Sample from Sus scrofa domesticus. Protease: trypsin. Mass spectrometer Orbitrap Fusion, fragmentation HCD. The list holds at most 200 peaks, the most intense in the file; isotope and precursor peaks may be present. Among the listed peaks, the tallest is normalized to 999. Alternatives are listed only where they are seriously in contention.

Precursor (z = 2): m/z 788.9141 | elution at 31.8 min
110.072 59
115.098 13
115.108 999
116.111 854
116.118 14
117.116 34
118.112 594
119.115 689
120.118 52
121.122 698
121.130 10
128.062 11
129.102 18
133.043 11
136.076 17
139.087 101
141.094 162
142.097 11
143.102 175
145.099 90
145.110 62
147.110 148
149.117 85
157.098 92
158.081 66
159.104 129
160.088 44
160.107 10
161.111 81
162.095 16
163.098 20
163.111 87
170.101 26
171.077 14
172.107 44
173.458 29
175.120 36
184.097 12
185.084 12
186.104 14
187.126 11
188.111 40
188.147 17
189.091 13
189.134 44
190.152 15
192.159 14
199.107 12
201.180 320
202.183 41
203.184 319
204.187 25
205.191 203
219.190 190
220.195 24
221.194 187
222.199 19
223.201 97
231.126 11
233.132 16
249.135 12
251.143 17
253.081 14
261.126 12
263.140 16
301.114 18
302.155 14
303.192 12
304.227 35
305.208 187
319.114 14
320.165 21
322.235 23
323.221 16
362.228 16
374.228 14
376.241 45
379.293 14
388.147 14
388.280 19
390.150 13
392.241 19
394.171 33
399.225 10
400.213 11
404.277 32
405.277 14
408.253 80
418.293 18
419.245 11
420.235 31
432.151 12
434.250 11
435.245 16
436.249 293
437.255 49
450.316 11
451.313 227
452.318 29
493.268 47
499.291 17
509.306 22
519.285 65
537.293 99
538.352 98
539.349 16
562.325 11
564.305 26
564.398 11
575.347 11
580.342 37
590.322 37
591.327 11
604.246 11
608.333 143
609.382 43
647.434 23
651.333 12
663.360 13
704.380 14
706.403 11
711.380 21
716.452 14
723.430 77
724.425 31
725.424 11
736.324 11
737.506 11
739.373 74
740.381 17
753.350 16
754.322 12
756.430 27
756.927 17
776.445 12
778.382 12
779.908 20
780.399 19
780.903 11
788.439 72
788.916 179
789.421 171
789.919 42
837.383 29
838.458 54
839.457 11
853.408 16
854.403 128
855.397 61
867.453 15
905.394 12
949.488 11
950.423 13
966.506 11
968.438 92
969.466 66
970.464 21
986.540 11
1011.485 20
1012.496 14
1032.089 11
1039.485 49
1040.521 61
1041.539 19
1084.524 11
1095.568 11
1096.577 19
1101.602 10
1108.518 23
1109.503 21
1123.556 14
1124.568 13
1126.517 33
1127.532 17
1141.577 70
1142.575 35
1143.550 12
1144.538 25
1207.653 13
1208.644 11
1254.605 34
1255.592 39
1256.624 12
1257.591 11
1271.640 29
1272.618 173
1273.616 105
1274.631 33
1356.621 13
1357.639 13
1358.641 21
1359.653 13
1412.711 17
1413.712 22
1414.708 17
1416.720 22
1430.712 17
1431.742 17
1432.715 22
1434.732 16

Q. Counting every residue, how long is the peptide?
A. 9 residues.

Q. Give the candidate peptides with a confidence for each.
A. [iTRAQ8plex]-MTAMDNASK[iTRAQ8plex] (confident)

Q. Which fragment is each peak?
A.
115.11 tag reporter
116.11 tag reporter
116.12 tag reporter
117.12 tag reporter
118.11 tag reporter
119.12 tag reporter
120.12 tag reporter
121.12 tag reporter
301.11 internal DNA
305.21 cleaved tag
408.25 a1
432.15 internal AMDN
436.25 b1
437.26 b1 M+1
451.31 y1
452.32 y1 M+1
509.31 a2
519.29 b2-H2O
537.29 b2
538.35 y2
580.34 a3
590.32 b3-H2O
591.33 b3-H2O M+1
608.33 b3
609.38 y3
706.40 y4-NH3
711.38 a4
723.43 y4
739.37 b4
740.38 b4 M+1
779.91 p-H2O^2
780.40 p-NH3^2
780.90 p-NH3^2 M+1
788.92 p^2
789.42 p^2 M+1
789.92 p^2 M+2
838.46 y5
839.46 y5 M+1
854.40 b5
950.42 b6-H2O
968.44 b6
1011.49 a7
1012.50 a7 M+1
1039.49 b7
1040.52 y7
1108.52 b8-H2O
1109.50 b8-NH3
1123.56 y8-H2O
1124.57 y8-H2O M+1
1126.52 b8
1141.58 y8
1142.58 y8 M+1

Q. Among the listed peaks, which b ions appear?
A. b1, b2, b3, b4, b5, b6, b7 and b8.

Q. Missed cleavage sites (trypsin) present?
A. None present.